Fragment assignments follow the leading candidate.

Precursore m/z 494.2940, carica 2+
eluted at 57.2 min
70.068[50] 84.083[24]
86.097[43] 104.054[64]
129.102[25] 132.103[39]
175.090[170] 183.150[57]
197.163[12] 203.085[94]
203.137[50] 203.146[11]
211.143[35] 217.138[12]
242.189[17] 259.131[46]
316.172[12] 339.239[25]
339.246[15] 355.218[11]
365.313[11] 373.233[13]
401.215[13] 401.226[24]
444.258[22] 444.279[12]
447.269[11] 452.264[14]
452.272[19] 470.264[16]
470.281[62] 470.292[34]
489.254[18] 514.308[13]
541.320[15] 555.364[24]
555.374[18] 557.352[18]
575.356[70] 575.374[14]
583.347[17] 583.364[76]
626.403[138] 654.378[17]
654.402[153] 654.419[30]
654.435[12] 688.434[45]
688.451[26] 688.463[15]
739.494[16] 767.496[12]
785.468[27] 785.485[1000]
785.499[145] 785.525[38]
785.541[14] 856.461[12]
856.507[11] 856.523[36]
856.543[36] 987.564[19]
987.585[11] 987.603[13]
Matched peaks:
132.10,y1
203.14,y2
447.27,y4
575.36,y5
688.45,y6
785.50,y7
856.52,y8
203.09,b2
541.32,b5
175.09,a2
316.17,internal MLA
339.24,internal PLK
470.28,internal PLKM
583.36,internal PLKML
654.40,internal PLKMLA
70.07,P immonium
86.10,L/I immonium
104.05,M immonium
ID: MAPLKMLAL
Chance of being right: 98%
Elemental formula: C45H82N10O10S2
Theoretical neutral mass: 986.5657 Da
Backbone bonds with an ion: 7 of 8
Source protein: C-C motif chemokine 17 (CCL17, Q92583)
Observed mass: 986.573 Da

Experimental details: Organism of origin: Homo sapiens. Undigested sample; no protease applied. Data acquired on TripleTOF 5600.